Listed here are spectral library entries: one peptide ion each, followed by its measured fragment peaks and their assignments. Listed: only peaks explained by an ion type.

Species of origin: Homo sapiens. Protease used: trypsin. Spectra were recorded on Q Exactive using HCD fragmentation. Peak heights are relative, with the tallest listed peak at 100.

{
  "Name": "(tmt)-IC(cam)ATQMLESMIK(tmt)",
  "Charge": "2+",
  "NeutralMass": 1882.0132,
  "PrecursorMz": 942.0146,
  "data": [[230.114,2,"int TQ"],[230.171,100,"cleaved tag"],[243.134,2,"int LE"],[315.260,24,"a1"],[333.123,2,"int C(cam)AT"],[343.255,30,"b1"],[376.276,53,"y1"],[489.361,19,"y2"],[503.286,27,"b2"],[546.329,10,"a3"],[574.325,15,"b3"],[620.401,12,"y3"],[647.376,5,"a4"],[675.373,15,"b4"],[707.434,25,"y4"],[775.438,7,"a5"],[785.419,5,"b5-H2O"],[803.430,34,"b5"],[836.478,15,"y5"],[906.472,5,"a6"],[933.014,4,"precursor-H2O(2+)"],[933.504,5,"precursor-NH3(2+)"],[934.472,25,"b6"],[949.561,11,"y6"],[1019.562,2,"a7"],[1047.554,18,"b7"],[1080.603,11,"y7"],[1176.598,17,"b8"],[1191.635,4,"y8-NH3"],[1208.663,7,"y8"],[1245.615,7,"b9-H2O"],[1263.631,14,"b9"],[1309.704,7,"y9"],[1376.654,7,"b10-H2O"],[1380.746,5,"y10"],[1394.669,5,"b10"],[1507.760,4,"b11"],[1540.767,11,"y11"]]
}
Reliability: 99%

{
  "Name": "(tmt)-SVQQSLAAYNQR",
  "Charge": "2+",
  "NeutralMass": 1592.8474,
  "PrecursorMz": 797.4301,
  "data": [[136.076,20,"Y immonium"],[158.092,7,"y1-NH3"],[175.119,36,"y1"],[230.170,100,"cleaved tag"],[286.152,7,"y2-NH3"],[289.207,8,"a1"],[303.178,6,"y2"],[317.202,62,"b1"],[388.275,25,"a2"],[400.192,20,"y3-NH3"],[416.271,33,"b2"],[516.335,12,"a3"],[544.330,39,"b3"],[580.281,6,"y4"],[672.387,27,"b4"],[722.359,20,"y6"],[741.407,6,"b5-H2O"],[759.420,31,"b5"],[788.919,26,"precursor-NH3(2+)"],[835.441,11,"y7"],[844.510,8,"a6"],[872.502,18,"b6"],[922.476,32,"y8"],[943.541,40,"b7"],[1014.576,36,"b8"],[1050.538,10,"y9"],[1178.593,33,"y10"],[1277.662,20,"y11"]]
}
Reliability: 99%

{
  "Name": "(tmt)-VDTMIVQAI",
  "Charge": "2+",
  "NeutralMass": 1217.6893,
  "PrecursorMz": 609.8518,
  "data": [[132.102,9,"y1"],[172.108,2,"int QA-CO"],[200.103,3,"int QA"],[203.139,7,"y2"],[228.134,8,"int VQ"],[230.170,9,"cleaved tag"],[301.243,3,"a1"],[313.187,8,"y3-H2O"],[329.239,5,"b1"],[444.265,21,"b2"],[517.319,4,"a3"],[527.302,4,"b3-H2O"],[545.313,40,"b3"],[648.358,18,"a4"],[658.342,7,"b4-H2O"],[676.353,100,"b4"],[761.441,12,"a5"],[789.437,66,"b5"],[860.511,3,"a6"],[888.505,14,"b6"],[1016.562,2,"b7"],[1017.567,2,"b7 13C"]]
}
Reliability: 99%

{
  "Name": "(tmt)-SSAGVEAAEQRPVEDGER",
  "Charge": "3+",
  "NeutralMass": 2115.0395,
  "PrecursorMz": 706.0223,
  "data": [[158.092,9,"y1-NH3"],[175.119,65,"y1"],[230.170,70,"cleaved tag"],[317.202,8,"b1"],[361.183,100,"y3"],[476.210,14,"y4"],[532.292,39,"b4"],[543.270,41,"y9(2+)"],[631.361,27,"b5"],[658.342,9,"b11(2+)"],[760.402,49,"b6"],[801.372,66,"y7"],[820.925,15,"b14(2+)"],[831.439,12,"b7"],[878.440,44,"b15(2+)"],[902.475,20,"b8"],[971.469,10,"b17(2+)"],[1031.525,9,"b9"]]
}
Reliability: 99%

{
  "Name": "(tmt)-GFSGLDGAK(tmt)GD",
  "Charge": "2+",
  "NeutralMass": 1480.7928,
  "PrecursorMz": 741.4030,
  "data": [[120.081,11,"F immonium"],[230.170,100,"cleaved tag"],[259.195,4,"a1"],[287.191,22,"b1"],[406.266,19,"a2"],[434.259,11,"b2"],[486.323,4,"int GAK(tmt)"],[493.298,4,"a3"],[521.291,12,"b3"],[548.324,15,"y3"],[550.320,3,"a4"],[578.313,12,"b4"],[619.359,4,"y4"],[646.372,12,"b9(2+)"],[658.367,3,"y5-H2O"],[663.401,5,"a5"],[674.886,4,"b10(2+)"],[676.383,62,"y5"],[691.397,13,"b5"],[732.391,4,"precursor-H2O(2+)"],[791.408,11,"y6"],[806.424,54,"b6"],[863.441,9,"b7"],[906.484,4,"a8"],[934.483,5,"b8"],[961.518,9,"y8"],[1048.547,4,"y9"]]
}
Reliability: 99%